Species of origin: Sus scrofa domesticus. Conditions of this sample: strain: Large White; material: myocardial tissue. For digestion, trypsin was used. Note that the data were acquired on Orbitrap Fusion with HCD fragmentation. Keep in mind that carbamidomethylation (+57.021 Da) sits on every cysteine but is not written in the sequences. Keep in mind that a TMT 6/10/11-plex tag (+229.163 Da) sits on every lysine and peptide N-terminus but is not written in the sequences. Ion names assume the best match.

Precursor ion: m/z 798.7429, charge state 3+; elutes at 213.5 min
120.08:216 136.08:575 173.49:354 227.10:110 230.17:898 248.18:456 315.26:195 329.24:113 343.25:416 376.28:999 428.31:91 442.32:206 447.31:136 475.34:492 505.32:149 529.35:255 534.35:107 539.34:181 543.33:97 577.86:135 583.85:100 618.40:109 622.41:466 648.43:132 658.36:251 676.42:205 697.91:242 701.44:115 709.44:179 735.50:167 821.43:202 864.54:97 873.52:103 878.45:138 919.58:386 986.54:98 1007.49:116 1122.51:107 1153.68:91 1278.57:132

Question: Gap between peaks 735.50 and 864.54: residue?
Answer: A residue mass of 129.04, that of glutamate (E), matches the observed gap of 129.04.

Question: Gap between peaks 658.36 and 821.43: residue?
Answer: Gap: 163.07 | Match: tyrosine (Y) | Residue mass: 163.06

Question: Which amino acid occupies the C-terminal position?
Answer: The residue is lysine (K).

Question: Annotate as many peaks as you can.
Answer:
- F immonium, 120.08
- Y immonium, 136.08
- tag ion, 230.17
- b1, 329.24
- y1, 376.28
- b2, 428.31
- y2, 475.34
- b3, 543.33
- y3, 622.41
- b4, 658.36
- y4, 735.50
- b5, 821.43
- y5, 864.54
- b6, 878.45
- b7, 1007.49
- b8, 1122.51
- b10-H2O, 1278.57

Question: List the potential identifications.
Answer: VVN[Deamidated]DYGEDSSYAELFVK, 0.99

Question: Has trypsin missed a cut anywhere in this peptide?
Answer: No missed sites.

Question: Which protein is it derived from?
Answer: Titin (A0A480SN35), residues 26418 to 26434 (shared; other genes: 18).